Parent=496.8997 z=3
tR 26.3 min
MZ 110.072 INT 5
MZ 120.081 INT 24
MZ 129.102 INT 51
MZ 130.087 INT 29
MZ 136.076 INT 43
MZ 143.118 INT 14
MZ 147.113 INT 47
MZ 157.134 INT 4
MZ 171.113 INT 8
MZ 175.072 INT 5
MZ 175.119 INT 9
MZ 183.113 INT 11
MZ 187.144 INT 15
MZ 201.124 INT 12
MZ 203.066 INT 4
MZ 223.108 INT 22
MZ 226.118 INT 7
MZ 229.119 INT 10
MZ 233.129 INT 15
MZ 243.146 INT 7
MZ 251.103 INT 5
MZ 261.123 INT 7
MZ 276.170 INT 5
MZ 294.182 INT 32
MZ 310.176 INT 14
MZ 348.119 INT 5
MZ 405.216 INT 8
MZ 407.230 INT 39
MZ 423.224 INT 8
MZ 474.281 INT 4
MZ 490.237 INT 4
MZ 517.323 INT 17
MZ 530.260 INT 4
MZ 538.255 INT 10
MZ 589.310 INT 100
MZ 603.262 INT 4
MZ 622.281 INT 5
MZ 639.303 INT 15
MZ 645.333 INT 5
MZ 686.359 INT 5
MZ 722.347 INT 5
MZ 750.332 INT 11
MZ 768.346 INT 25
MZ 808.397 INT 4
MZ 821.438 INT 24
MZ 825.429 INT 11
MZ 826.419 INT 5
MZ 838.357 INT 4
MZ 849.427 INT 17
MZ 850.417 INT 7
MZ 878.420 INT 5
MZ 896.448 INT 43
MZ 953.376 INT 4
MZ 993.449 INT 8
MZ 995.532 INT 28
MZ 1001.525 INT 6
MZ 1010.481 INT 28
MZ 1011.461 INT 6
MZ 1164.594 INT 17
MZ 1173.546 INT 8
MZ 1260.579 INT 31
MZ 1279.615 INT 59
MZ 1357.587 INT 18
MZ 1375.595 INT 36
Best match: IDSYNKETDEFK [0.99]
Modified residues: none | Molecular formula: C65H97N15O25 | Monoisotopic mass: 1487.6780 Da | Bond coverage: 11 of 11 | From protein: Glycerol-1-phosphatase (RHR2, Q5A7M9) | Position in protein: 225-236 | Protein's organism: Candida albicans | Neutral mass: 1487.677 Da | Stretches of unproven order: none
Identified fragments: 120.081 (Imm-F); 129.102 (y1-H2O); 130.087 (y1-NH3); 136.076 (Imm-Y); 147.113 (y1); 175.072 (internal-DS-CO); 201.124 (a2); 203.066 (internal-DS); 223.108 (internal-SY-CO); 229.119 (b2); 243.146 (internal-NK); 251.103 (internal-SY); 276.170 (y2-H2O); 294.182 (y2); 405.216 (y3-H2O); 423.224 (y3); 538.255 (y4); 622.281 (y5-NH3); 639.303 (y5); 750.332 (y6-H2O); 768.346 (y6); 878.420 (y7-H2O); 896.448 (y7); 993.449 (y8-NH3); 1010.481 (y8); 1173.546 (y9); 1260.579 (y10); 1357.587 (y11-H2O); 1375.595 (y11)

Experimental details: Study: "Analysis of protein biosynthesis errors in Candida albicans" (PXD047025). The biological material was derived from Candida albicans. Conditions of this sample: strain: T0; genotype: wild type; material: cells; medium: YPD; time: exponential phase (OD 1.0-1.5). The protease here was trypsin. Instrument | Q Exactive.